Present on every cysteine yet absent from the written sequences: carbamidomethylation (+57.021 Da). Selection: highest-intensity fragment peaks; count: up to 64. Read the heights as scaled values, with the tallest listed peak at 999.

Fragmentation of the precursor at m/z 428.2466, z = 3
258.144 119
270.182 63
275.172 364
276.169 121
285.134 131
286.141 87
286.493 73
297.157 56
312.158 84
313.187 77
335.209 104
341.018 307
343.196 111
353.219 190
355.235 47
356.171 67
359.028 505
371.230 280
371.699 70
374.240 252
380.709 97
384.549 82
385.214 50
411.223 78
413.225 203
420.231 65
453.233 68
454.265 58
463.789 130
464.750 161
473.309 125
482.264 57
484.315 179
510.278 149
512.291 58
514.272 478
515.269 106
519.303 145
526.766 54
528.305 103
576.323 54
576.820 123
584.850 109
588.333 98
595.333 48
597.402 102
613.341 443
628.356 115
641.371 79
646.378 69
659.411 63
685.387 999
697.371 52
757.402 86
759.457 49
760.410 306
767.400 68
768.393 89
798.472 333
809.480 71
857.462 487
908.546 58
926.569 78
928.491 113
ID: IQLAPFVTHTR (prob. 99%)
Modified residues: none
Molecular formula: C59H95N17O15
Monoisotopic mass: 1281.7194 Da
Error: -1.1 ppm
Matched intensity: 29%
Precursor neutral mass: 1281.718 Da
Residues the ladder does not order: I1-L3, T10-R11
Marked peaks: 276.17 = y2, 313.19 = internal QLA, 355.24 = b3, 371.70 = y6-H2O++, 380.71 = y6++, 413.23 = y3, 420.23 = y7-H2O++, 464.75 = y8++, 512.29 = y9-H2O++, 514.27 = y4, 576.32 = y10-H2O++, 595.33 = y5-H2O, 613.34 = y5, 760.41 = y6, 857.46 = y7, 928.49 = y8
Probably co-isolated: LLEKLPDVVAGK, charge 3, m/z 427.93; its peaks: 275.17 = y3, 374.24 = y4, 473.31 = y5, 484.32 = b4, 588.33 = y6, 685.39 = y7, 798.47 = y8, 809.48 = b7, 908.55 = b8, 926.57 = y9

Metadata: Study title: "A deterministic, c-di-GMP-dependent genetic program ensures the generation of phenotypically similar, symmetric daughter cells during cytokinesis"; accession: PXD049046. The sample under study is from Myxococcus xanthus. The protein sample was treated with trypsin for digestion. Instrument: Orbitrap Exploris 480 (fragmentation by HCD).